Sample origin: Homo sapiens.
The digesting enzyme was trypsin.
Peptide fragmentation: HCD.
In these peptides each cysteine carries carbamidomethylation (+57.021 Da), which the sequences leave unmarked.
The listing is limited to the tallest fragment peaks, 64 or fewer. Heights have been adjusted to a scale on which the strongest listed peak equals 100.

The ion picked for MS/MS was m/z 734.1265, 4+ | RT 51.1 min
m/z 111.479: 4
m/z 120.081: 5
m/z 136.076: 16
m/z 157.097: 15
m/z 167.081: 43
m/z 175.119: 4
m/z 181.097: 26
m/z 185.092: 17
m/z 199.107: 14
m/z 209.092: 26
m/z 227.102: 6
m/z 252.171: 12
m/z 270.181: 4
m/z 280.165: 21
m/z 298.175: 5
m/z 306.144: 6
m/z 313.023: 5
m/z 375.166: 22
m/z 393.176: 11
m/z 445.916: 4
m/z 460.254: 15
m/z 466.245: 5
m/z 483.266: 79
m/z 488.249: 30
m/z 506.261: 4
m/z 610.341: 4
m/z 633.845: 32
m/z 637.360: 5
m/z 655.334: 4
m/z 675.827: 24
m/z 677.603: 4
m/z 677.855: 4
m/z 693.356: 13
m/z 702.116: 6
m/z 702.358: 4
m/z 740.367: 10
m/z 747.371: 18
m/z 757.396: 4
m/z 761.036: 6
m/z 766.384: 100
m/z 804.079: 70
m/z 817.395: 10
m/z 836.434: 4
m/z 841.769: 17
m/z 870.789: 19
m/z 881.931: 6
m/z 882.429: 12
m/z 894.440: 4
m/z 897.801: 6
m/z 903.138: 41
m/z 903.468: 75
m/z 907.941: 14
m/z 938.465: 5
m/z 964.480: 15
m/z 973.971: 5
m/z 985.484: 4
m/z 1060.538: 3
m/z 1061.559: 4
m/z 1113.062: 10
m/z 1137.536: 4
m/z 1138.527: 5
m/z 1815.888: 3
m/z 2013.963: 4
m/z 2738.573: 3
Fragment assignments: 175.119 -> y1 +R | 483.266 -> y5 | 740.367 -> y8 +GAE | 1137.536 -> y12 | 675.827 -> y14++ +GR | 882.429 -> y18++ | 655.334 -> y20+++ +SL | 747.371 -> y22+++ +YL | 766.384 -> y23+++ +G | 804.079 -> y24+++ +L | 841.769 -> y25+++ +L | 870.789 -> y26+++ +S | 903.138 -> y27+++ +P | 677.603 -> y27++++ | 227.102 -> b2 +EP | 637.360 -> b6 | 466.245 -> y5-NH3 | 973.971 -> y20-NH3++ | 209.092 -> b2-H2O | 306.144 -> b3-H2O | 393.176 -> b4-H2O | 506.261 -> b5-H2O | 199.107 -> a2 | 157.097 -> PS-CO internal | 167.081 -> PS-H2O internal | 185.092 -> PS internal | 280.165 -> PSL-H2O internal | 298.175 -> PSL internal | 136.076 -> Imm-Y | 677.855 -> y27++++ iso1 | 903.468 -> y27+++ iso1
Best hit: EPPSLLGYLSLRAGEGRPNGEGAEPGPGR (confidence 90%)
PTMs: none
Calculated monoisotopic mass: 2932.4791 Da
Error: -0.8 ppm
Backbone bonds with an ion: 13 of 28